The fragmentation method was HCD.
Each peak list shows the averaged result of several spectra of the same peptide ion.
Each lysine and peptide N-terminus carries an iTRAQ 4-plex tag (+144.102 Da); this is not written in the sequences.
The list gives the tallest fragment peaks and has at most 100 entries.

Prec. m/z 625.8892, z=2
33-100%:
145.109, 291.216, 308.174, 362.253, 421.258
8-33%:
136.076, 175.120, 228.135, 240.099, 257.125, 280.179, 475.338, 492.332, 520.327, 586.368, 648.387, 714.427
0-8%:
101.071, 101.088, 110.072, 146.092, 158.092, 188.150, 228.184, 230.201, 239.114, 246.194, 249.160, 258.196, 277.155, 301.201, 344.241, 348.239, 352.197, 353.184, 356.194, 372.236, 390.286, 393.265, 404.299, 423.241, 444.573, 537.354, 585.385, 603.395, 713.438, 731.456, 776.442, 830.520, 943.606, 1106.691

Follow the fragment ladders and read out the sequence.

The precursor at m/z 625.8892, charge 2+, has a neutral mass of 1249.764 Da.

y ladder (C-terminus first), start = water + proton (19.018):
y1 291.216: +272.198 = K(+144.10)
y2 362.253: +71.037 = A
y3 475.338: +113.085 = L/I
y4 603.395: +128.057 = Q
y5 731.456: +128.061 = Q
y6 830.520: +99.064 = V
y7 943.606: +113.086 = L/I
Final y -> MH+: 307.17 = Y with the terminal +144.10

b ladder, starting at 1.007 for a proton, read from the N-terminus:
b1 308.174: +307.167 = Y with the terminal +144.10
b2 421.258: +113.084 = L/I
b3 520.327: +99.069 = V
b4 648.387: +128.060 = Q
b5 776.442: +128.055 = Q
Last b ion to MH+ minus water: 456.32 = unidentified residues

The spectrum is assigned to YLVQQLAK, calculated mass 1249.764 Da. Caveat: nothing in these steps tells L from I.

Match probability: 99%
Assigned peaks: immonium Q (101.071); immonium Y (136.076); whole tag (145.109); internal VQ (228.135); internal QQ (257.125); a1 (280.179); y1 (291.216); b1 (308.174); y2-H2O (344.241); internal VQQ (356.194); y2 (362.253); a2 (393.265); b2 (421.258); y3 (475.338); a3 (492.332); b3 (520.327); y4-H2O (585.385); y4-NH3 (586.368); y4 (603.395); b4 (648.387); y5-NH3 (714.427); y5 (731.456); b5 (776.442); y6 (830.520); y7 (943.606)